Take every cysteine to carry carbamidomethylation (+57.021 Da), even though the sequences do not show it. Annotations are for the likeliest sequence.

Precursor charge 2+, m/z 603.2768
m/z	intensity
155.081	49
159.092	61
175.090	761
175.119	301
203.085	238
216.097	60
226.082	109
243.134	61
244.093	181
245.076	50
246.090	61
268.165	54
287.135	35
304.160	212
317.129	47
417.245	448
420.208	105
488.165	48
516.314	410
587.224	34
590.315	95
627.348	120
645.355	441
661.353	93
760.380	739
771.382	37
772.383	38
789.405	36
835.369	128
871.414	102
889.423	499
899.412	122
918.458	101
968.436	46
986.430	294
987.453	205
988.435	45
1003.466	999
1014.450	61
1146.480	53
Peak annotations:
175.119 y1
304.160 y2
417.245 y3
516.314 y4
645.355 y5
760.380 y6
889.423 y7
1003.466 y8
203.085 b2
317.129 b3
287.135 y2-NH3
627.348 y5-H2O
871.414 y7-H2O
986.430 y8-NH3
175.090 a2
216.097 int NE-CO
226.082 int NE-H2O
243.134 int IE
244.093 int NE
245.076 int ED
246.090 int MN
488.165 int NEDE
Best hit: AMNEDEVIER (very strong)
Modified residues: none
Chemical formula: C48H80N14O20S
Monoisotopic mass: 1204.5394 Da
Precursor error: -0.3 ppm
Share of listed intensity explained: 82%
Backbone bonds with an ion: 8 of 9
Order taken from the database: A1-M2

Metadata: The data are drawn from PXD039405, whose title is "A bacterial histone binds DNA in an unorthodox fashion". Cleavage enzyme: trypsin. Fragmentation | HCD.